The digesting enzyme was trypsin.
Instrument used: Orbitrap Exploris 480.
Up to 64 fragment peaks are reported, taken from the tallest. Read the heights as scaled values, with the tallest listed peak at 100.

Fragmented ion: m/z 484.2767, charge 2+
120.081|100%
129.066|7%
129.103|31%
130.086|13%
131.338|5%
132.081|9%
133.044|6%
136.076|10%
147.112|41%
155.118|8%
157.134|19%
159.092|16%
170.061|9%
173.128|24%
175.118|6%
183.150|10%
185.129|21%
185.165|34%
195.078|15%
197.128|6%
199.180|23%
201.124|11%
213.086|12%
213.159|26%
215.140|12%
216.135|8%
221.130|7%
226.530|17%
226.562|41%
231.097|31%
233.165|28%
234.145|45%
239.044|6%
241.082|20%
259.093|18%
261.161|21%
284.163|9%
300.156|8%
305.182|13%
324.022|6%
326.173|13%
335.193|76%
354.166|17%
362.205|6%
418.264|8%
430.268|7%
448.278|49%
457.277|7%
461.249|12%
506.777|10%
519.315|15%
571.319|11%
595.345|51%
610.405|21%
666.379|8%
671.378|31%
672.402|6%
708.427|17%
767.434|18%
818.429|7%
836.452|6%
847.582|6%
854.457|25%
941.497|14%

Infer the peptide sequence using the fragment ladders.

With m/z 484.2767 and charge 2+, the precursor has a neutral mass of 966.539 Da.

y series read C-terminus first; origin at water plus a proton (19.018):
y1 147.112: +128.094 = K
y3 305.182: +158.070 = perhaps A + S, or G + T (order unknown)
y4 418.264: +113.082 = L/I
y5 519.315: +101.051 = T
y6 666.379: +147.064 = F
y7 767.434: +101.055 = T
y8 854.457: +87.023 = S
MH+ minus the last y ion: 113.09 = L/I

So far the sequence reads LSTFTL<gap 158.070>K, with masses in place of the unread parts. Any L could be I.

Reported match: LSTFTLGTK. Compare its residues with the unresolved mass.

158.070 = GT (calculated 158.069)
Calculated mass 966.539 Da; observed 966.539 Da.

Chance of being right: 0.99
Fragment matches: 120.081 imm. F, 129.103 y1-H2O, 130.086 y1-NH3, 147.112 y1, 173.128 a2, 201.124 b2, 284.163 b3-H2O, 305.182 y3, 362.205 internal-FTL, 418.264 y4, 519.315 y5, 666.379 y6, 767.434 y7, 836.452 y8-H2O, 854.457 y8
Another precursor seems to contribute: EELFITSK, 2+, precursor 483.76. Ions: 234.145 y2, 259.093 b2, 335.193 y3, 448.278 y4, 595.345 y5, 708.427 y6